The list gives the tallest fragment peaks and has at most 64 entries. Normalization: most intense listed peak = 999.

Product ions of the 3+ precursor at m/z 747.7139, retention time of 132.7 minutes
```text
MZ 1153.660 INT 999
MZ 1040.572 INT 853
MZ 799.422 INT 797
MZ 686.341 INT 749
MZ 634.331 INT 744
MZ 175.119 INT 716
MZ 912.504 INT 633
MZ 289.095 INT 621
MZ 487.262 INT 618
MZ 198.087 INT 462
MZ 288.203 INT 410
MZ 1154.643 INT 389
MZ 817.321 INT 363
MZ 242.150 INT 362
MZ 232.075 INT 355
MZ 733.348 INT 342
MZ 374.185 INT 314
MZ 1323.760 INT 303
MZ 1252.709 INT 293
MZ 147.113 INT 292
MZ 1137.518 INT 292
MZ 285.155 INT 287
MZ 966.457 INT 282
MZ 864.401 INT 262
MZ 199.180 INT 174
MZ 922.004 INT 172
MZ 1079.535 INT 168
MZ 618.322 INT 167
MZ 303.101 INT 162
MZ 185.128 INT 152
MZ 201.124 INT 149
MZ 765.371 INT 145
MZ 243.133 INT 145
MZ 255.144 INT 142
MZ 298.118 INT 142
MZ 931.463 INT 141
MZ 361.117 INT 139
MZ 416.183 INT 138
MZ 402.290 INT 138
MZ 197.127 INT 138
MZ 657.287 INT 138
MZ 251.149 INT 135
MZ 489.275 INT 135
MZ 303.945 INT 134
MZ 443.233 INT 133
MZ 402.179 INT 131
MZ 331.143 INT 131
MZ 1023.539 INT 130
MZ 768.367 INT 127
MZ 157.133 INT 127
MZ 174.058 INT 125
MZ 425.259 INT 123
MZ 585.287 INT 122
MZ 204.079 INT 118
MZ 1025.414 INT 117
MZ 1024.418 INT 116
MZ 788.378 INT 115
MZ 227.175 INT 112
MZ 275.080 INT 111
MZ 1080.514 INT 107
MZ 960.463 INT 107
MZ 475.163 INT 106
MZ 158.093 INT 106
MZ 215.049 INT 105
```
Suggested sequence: AC[+57.0215]GLLNC[+57.0215]EAVLQLLTC[+57.0215]HLR (high)
Mods: carbamidomethylation on C2, carbamidomethylation on C7 and carbamidomethylation on C16
Chemical formula: C94H161N29O28S3
Bond coverage: 14 of 18
Protein match: AP-4 complex accessory subunit Tepsin (TEPSIN, Q96N21)
Taxon: Homo sapiens
Neutral mass: 2240.120 Da
Order not fixed by the main ion series: A1-C2, L5-E8
Peak labels: 158.093: y(1)-NH3 | 175.119: y(1) | 199.180: int(LL-CO) | 204.079: a(2) | 227.175: int(LL) | 232.075: b(2) | 242.150: int(LQ) | 251.149: int(HL) | 275.080: int(NC[+57.0215]) | 288.203: y(2) | 289.095: b(3) | 331.143: int(C[+57.0215]GL) | 361.117: int(C[+57.0215]EA) | 374.185: a(4) | 402.179: b(4) | 425.259: y(3) | 475.163: int(NC[+57.0215]EA) | 585.287: y(4) | 686.341: y(5) | 799.422: y(6) | 912.504: y(7) | 1023.539: y(8)-NH3 | 1040.572: y(8) | 1153.660: y(9) | 1252.709: y(10) | 1323.760: y(11)

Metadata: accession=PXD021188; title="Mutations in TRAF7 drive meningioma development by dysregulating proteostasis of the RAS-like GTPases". Sample from Homo sapiens. Tryptic digests of meningeal cells; about 3 µg peptides on an Ultimate 3000 RSLCnano with in-house C18 column and 140 min gradient, coupled to a Q Exactive HF; data-dependent top-16 acquisition, positive mode, HCD. Conditions of this sample: material: primary meningeal cells; extract: tryptic digest, total proteome. The proteins had been digested by trypsin. Note that the instrument was Q Exactive HF.